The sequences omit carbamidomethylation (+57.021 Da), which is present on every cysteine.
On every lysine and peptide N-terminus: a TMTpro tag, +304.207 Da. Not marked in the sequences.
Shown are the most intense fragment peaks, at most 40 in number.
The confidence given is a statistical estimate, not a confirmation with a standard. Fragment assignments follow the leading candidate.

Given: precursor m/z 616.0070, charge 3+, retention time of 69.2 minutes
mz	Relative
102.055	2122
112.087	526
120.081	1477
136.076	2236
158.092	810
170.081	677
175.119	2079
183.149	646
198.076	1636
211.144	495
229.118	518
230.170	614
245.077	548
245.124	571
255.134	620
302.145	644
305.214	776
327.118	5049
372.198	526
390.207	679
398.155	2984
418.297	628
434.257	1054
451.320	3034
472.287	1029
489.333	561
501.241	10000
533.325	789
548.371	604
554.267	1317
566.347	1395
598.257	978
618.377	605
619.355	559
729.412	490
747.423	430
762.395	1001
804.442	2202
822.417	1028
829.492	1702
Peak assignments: 102.055 -> imm(E); 136.076 -> imm(Y); 305.214 -> whole tag; 451.320 -> y1; 489.333 -> b2; 566.347 -> y2; 618.377 -> b3; 729.412 -> y3; 747.423 -> b4; 804.442 -> b5
ID: ALEEGIEAYDK
Match probability: 98%
Other possibilities: nothing close
Elemental formula: C70[13C]14H134N14[15N]4O27; Calculated mass: 1845.0017 Da; Error: -1.4 ppm; Cleavages seen: 7 of 10; Order not shown by the fragments: A1-L2, I6-A8
Probable co-eluting peptide: EVNDEEPLFPTVR [z=3] - 175.119 -> y1; 472.287 -> y4; 533.325 -> b2; 619.355 -> y5; 762.395 -> b4; 829.492 -> y7

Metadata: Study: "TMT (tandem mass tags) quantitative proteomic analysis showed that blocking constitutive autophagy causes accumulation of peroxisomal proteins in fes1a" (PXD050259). Source organism: Arabidopsis thaliana. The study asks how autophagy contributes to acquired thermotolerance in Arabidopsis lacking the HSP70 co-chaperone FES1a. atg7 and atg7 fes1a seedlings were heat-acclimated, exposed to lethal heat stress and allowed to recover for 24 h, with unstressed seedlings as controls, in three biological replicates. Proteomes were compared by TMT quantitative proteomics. Conditions of this sample: material: seedlings; medium: MS solid medium. Proteolysis: trypsin. MS/MS on Q Exactive HF, fragmentation by HCD.